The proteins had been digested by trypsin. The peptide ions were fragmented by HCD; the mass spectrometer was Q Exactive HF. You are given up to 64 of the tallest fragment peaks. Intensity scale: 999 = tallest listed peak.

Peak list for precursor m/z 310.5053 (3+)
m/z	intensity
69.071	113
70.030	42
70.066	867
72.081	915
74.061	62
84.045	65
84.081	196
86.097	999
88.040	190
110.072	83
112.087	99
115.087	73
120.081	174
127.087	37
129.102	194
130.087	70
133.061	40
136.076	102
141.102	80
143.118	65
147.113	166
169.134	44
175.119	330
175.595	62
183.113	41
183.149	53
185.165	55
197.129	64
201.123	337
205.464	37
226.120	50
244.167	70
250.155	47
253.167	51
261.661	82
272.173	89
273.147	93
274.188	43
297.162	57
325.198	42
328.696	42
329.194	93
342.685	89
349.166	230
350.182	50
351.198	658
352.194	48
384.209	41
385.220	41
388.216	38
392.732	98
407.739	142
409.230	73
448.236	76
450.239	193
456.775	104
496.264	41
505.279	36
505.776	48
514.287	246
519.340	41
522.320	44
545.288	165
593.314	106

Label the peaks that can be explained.
175.119: y1, 349.166: y2, 448.236: y3, 545.288: y4, 273.147: y4++, 351.198: y5++, 407.739: y6++, 385.220: b3, 342.685: y5-NH3++, 88.040: a1, 201.123: a2, 169.134: int. PV-CO, 197.129: int. PV, 70.066: P immonium, 72.081: V immonium, 86.097: L/I immonium, 112.087: R-NH3 immonium

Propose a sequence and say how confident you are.
DIRPVC(+71.04)R
Confidence in the match: highly likely, 90%

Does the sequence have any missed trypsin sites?
There are none.

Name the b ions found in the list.
b3.